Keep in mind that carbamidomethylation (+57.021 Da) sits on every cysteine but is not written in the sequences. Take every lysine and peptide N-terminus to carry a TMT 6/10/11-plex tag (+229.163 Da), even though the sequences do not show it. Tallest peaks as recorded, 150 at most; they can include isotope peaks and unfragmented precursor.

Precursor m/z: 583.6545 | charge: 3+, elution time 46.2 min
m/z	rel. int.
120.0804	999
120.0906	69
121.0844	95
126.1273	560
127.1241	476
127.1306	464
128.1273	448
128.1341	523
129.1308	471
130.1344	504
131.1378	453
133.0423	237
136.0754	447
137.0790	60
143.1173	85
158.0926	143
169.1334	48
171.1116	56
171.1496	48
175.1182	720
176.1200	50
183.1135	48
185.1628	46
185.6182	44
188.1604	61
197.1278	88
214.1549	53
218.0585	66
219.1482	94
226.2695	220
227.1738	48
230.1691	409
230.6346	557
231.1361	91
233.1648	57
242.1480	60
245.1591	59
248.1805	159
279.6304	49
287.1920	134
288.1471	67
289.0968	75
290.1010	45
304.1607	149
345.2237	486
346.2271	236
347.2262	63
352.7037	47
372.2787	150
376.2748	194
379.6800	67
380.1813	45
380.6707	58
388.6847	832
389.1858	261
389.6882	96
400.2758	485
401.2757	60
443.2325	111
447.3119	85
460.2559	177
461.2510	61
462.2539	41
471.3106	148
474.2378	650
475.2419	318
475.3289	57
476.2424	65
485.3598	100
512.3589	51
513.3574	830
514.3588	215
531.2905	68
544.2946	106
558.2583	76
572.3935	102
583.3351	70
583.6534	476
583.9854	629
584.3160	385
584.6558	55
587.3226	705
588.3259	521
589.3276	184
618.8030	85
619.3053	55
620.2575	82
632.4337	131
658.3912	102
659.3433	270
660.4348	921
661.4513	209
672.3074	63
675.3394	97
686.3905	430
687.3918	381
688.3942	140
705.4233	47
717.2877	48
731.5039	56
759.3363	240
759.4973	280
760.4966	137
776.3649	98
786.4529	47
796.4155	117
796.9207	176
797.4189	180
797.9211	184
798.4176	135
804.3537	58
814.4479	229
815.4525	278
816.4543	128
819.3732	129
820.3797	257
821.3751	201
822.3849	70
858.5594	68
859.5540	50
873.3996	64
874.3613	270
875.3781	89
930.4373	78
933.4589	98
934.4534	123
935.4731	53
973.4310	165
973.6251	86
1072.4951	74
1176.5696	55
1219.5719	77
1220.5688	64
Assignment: GLIFVVDSNDRER
Estimated confidence: confident, 99%
Monoisotopic mass: 1747.9420 Da
Intensity explained: 58%
Bond coverage: 11 of 12
Termini: one end was not made by the enzyme
Stretches of unproven order: S8-N9
Peak annotations: Imm-F 120.0804, Imm-F iso1 121.0844, tag reporter 126.1273, tag reporter 127.1241, tag reporter 127.1306, tag reporter 128.1273, tag reporter 128.1341, tag reporter 129.1308, tag reporter 130.1344, tag reporter 131.1378, y1-NH3 158.0926, y1 175.1182, y1 iso1 176.1200, LI internal 227.1738, cleaved tag 230.1691, y3^2 230.6346, y3^2 iso1 231.1361, y4-NH3^2 279.6304, b1 287.1920, y4^2 288.1471, y2 304.1607, a2 372.2787, y6-H2O^2 379.6800, y6-H2O^2 iso1 380.1813, y6^2 388.6847, y6^2 iso1 389.1858, y6^2 iso2 389.6882, b2 400.2758, b2 iso1 401.2757, y3-NH3 443.2325, y3 460.2559, a3 485.3598, b3 513.3574, b3 iso1 514.3588, y4-NH3 558.2583, precursor^3 583.6534, precursor^3 iso1 583.9854, precursor^3 iso2 584.3160, precursor^3 iso3 584.6558, y10^2 618.8030, y10^2 iso1 619.3053, a4 632.4337, b4 660.4348, y5-NH3 672.3074, y11^2 675.3394, a5 731.5039, y6-NH3 759.3363, b5 759.4973, b5 iso1 760.4966, y6 776.3649, b6 858.5594, y7-NH3 874.3613, y8-NH3 973.4310, y9-NH3 1072.4951, y10-NH3 1219.5719, y10-NH3 iso1 1220.5688

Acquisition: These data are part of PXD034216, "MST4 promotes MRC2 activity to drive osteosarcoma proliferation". The specimen is from Homo sapiens. Sample details: strain: SaOS-2; material: osteosarcoma cells; tmt mix: MST4 overexpression and empty vector control, three replicates each. Proteins were proteolysed with trypsin. Run on Orbitrap Fusion, fragmented with HCD.